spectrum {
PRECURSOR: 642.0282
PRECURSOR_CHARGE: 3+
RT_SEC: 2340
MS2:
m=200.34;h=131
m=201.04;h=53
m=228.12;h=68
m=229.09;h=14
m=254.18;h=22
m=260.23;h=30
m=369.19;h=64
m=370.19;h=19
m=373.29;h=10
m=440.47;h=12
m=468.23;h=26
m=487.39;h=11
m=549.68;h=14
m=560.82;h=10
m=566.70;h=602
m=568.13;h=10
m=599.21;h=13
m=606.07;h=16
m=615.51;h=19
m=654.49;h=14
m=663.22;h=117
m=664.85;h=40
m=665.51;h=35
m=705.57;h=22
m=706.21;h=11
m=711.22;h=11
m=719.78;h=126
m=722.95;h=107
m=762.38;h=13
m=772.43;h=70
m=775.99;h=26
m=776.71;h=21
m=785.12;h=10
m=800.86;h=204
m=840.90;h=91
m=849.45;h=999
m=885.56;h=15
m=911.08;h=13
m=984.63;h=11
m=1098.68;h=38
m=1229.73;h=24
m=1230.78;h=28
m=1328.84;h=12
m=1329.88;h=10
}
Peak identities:
mz,ion
260.23,y2 +LK
984.63,y8
1098.68,y9 +N
1229.73,y10 +M
1328.84,y11 +V
664.85,y11++
772.43,y13++ +VD
800.86,y14++ +G
849.45,y15++ +P
566.70,y15+++
228.12,b2 +NI
663.22,b12++
719.78,b13++ +L
776.71,b14++ +N
840.90,y15-NH3++
200.34,a2
1329.88,y11 iso1
Top hit: NIPGVDVMNVERLNLLK
Estimated confidence: 99%
Alternatives: none
Chemical formula: C84H146N24O25S | Precursor mass error: +0.8 ppm | Explained intensity: 81% | Bond coverage: 11 of 16 | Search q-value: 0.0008 | Protein match: Large ribosomal subunit protein uL4 (rpl-4, O02056)

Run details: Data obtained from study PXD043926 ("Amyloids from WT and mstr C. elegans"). Sample organism: Caenorhabditis elegans. The sample: strain: N2; genotype: wild type; material: whole worms; time: young adult; extract: amyloid enrichment (water-recovered, NaCl-precipitated insoluble fraction). Enzyme: trypsin. Acquisition: HCD on Orbitrap Fusion Lumos. Fragments were measured at unit resolution, so match them within 0.5 m/z.